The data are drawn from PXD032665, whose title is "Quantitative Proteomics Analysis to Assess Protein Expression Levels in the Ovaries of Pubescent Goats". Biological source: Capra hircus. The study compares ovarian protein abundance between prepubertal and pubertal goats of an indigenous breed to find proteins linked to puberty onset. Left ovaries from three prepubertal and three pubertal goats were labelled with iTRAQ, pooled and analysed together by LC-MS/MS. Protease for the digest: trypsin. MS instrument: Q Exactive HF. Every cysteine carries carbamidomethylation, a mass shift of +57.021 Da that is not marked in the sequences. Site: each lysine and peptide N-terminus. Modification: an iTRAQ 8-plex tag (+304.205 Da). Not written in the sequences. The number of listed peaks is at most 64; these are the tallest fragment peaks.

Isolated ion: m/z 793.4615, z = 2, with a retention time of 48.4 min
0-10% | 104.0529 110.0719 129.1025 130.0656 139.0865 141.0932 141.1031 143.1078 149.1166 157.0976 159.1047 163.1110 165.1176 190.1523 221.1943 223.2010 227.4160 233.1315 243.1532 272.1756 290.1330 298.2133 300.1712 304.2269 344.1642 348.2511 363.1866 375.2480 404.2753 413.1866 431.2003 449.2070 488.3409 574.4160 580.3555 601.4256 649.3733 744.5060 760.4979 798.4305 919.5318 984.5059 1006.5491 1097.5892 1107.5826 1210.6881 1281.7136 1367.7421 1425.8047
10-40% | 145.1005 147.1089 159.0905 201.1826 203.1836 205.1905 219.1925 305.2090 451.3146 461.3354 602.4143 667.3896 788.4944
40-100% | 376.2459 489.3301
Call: AILWMSEK
Certainty: 99%
Modified residues: only the fixed ones | Formula: C59[13C]14H120N16[15N]2O18S | Theoretical neutral mass: 1584.9159 Da | Share of listed intensity explained: 57%
Peak assignments:
104.0529  imm(M)
159.0905  imm(W)
272.1756  int LW-CO
300.1712  int LW
305.2090  cleaved tag
348.2511  a_1
376.2459  b_1
451.3146  y_1
461.3354  a_2
489.3301  b_2
574.4160  a_3
580.3555  y_2
602.4143  b_3
649.3733  y_3-H2O
667.3896  y_3
760.4979  a_4
788.4944  b_4
798.4305  y_4
919.5318  b_5
984.5059  y_5
1097.5892  y_6